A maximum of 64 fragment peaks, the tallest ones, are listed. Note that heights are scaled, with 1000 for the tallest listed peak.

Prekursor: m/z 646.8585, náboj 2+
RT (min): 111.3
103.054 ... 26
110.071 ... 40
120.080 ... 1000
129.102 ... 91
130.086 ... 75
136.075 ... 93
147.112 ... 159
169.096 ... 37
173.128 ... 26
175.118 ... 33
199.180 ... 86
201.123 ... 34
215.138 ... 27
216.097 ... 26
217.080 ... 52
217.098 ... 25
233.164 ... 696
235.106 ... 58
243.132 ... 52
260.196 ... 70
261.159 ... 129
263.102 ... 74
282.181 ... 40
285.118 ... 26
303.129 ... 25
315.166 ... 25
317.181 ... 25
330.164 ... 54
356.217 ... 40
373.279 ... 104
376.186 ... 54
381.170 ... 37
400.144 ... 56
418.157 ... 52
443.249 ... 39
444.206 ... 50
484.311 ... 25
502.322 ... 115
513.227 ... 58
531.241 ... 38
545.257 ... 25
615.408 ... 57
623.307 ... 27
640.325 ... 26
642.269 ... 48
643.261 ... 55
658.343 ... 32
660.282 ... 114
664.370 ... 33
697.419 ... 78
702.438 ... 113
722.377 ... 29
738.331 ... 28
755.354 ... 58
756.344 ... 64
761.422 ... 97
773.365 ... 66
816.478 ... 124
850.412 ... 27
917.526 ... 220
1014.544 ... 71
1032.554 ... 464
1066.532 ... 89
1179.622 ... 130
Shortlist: {"LFDTNSLELIK": 0.99}
Modified residues: none
Molecular formula: C59H97N13O19
Calculated monoisotopic mass: 1291.7024 Da
Precursor mass error: +0.1 ppm
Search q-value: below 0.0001
From protein: Eukaryotic translation initiation factor 3 subunit I (MEDL_20855, A0A8S3RJH3)
Residues: 209-219
Organism: Mytilus edulis
Order taken from the database: none
Identified fragments:
120.080 → Imm-F
233.164 → a(2)
1032.554 → y(9)
917.526 → y(8)
147.112 → y(1)
1179.622 → y(10)
261.159 → b(2)
816.478 → y(7)
502.322 → y(4)
702.438 → y(6)
373.279 → y(3)
129.102 → y(1)-H2O
130.086 → y(1)-NH3
263.102 → internal FD
1014.544 → y(9)-H2O
260.196 → y(2)
235.106 → internal FD-CO
615.408 → y(5)
376.186 → b(3)
330.164 → internal SLE
217.080 → internal DT
418.157 → internal DTNS
243.132 → internal LE
444.206 → internal NSLE
356.217 → internal LEL
443.249 → internal SLEL
201.123 → internal SL
215.138 → internal LE-CO
216.097 → internal TN
173.128 → internal SL-CO
285.118 → internal TNS-H2O
484.311 → y(4)-H2O
315.166 → internal NSL
303.129 → internal TNS

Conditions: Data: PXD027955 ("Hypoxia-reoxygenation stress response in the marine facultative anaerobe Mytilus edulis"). Origin (species): Mytilus edulis. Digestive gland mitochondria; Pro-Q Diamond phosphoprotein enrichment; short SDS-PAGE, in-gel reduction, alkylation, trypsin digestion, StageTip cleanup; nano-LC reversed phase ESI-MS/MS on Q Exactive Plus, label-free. Sample conditions: material: digestive gland mitochondria; extract: phosphoprotein enrichment; treatment: normoxic control. The protein sample was treated with trypsin for digestion.